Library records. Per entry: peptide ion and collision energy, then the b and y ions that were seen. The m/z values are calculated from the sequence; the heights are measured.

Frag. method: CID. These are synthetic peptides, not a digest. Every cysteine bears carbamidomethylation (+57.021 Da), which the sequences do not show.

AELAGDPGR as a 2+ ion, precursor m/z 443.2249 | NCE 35
711.331;1 "b8",685.363;72 "y7",654.309;1 "b7",572.279;82 "y6",557.257;19 "b6",501.242;100 "y5",
407.706;3 "y8++",385.208;59 "b4",343.185;64 "y7++",329.193;46 "y3",314.171;44 "b3",251.124;1 "y5++",
232.140;1 "y2",201.087;47 "b2",175.119;1 "y1"

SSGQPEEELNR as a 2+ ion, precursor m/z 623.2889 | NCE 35
1071.506;2 "y9",1071.459;2 "b10",1014.485;1 "y8",957.416;2 "b9",886.427;100 "y7",844.332;2 "b8",
789.374;2 "y6",715.289;1 "b7",660.331;3 "y5",586.247;3 "b6",536.257;5 "y9++",531.289;4 "y4",
507.746;1 "y8++",443.717;6 "y7++",402.246;3 "y3",360.151;19 "b4",289.162;2 "y2",232.093;1 "b3",
175.119;1 "y1",175.071;1 "b2"

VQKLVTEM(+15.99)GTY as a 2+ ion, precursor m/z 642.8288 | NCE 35
1185.582;1 "y10",1103.577;4 "b10",1057.523;25 "y9",1002.529;5 "b9",945.507;10 "b8",929.428;20 "y8",
816.344;10 "y7",798.472;19 "b7",717.276;92 "y6",669.429;16 "b6",616.228;16 "y5",593.295;6 "y10++",
568.382;100 "b5",552.292;32 "b10++",529.265;4 "y9++",501.768;1 "b9++",487.186;16 "y4",473.257;1 "b8++",
469.313;20 "b4",399.740;1 "b7++",356.229;6 "b3",340.150;3 "y3",283.129;3 "y2",228.134;12 "b2",
182.081;1 "y1"

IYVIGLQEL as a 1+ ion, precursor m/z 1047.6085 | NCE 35
934.524;2 "y8",916.514;100 "b8",787.471;46 "b7",771.461;17 "y7",672.393;42 "y6",659.413;42 "b6",
559.309;12 "y5",546.329;25 "b5",502.287;4 "y4",489.307;4 "b4",389.203;4 "y3",376.223;5 "b3"

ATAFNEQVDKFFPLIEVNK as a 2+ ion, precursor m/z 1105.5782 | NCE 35
1967.027;1 "y16",1950.001;8 "b17",1850.932;10 "b16",1819.959;3 "y15",1721.890;24 "b15",1705.916;7 "y14",
1608.806;12 "b14",1576.873;10 "y13",1495.722;2 "b13",1448.815;18 "y12",1398.669;82 "b12",1349.746;34 "y11",
1251.600;33 "b11",1234.719;53 "y10",1106.625;1 "y9",1032.526;1 "b18++",1019.536;21 "y17++",984.017;8 "y16++",
976.437;21 "b9",975.504;6 "b17++",959.556;51 "y8",925.970;3 "b16++",910.483;7 "y15++",861.448;21 "b15++",
861.410;21 "b8",853.462;6 "y14++",812.488;100 "y7",788.940;3 "y13++",762.342;7 "b7",748.364;6 "b13++",
715.435;5 "y6",675.377;1 "y11++",634.283;5 "b6",626.304;1 "b11++",602.351;12 "y5",505.241;2 "b5",
489.267;28 "y4",391.198;3 "b4",360.224;8 "y3"